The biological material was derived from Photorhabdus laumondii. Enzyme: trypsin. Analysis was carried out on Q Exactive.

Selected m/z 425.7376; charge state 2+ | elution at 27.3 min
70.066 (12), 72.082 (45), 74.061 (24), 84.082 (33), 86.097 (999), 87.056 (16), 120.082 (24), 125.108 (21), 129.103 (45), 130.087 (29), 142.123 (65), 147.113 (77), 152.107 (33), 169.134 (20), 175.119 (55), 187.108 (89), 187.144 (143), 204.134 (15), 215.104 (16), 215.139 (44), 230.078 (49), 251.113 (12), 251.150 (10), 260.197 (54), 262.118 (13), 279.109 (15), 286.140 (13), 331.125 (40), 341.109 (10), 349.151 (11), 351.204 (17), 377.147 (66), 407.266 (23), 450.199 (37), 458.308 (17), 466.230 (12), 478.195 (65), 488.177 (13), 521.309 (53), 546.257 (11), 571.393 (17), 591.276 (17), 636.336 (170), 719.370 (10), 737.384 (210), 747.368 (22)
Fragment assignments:
| m/z | ion |
|---|---|
| 147.113 | y1 |
| 260.197 | y2 |
| 407.266 | y3 |
| 521.309 | y4 |
| 636.336 | y5 |
| 737.384 | y6 |
| 215.139 | b2 |
| 591.276 | b5 |
| 129.103 | y1-H2O |
| 130.087 | y1-NH3 |
| 719.370 | y6-H2O |
| 187.144 | a2 |
| 230.078 | int. DN |
| 262.118 | int. NF |
| 331.125 | int. TDN |
| 377.147 | int. DNF |
| 478.195 | int. TDNF |
| 74.061 | immonium T |
| 84.082 | immonium K-NH3 |
| 86.097 | immonium L/I |
| 87.056 | immonium N |
| 120.082 | immonium F |
Ranked matches:
  LTDNFIK (prob. 0.99)
Mods: none; Theoretical neutral mass: 849.4596 Da; Precursor error: +1.2 ppm; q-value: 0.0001; Source protein: Ribosome-recycling factor (frr, Q7N8P4); Precursor neutral mass: 849.461 Da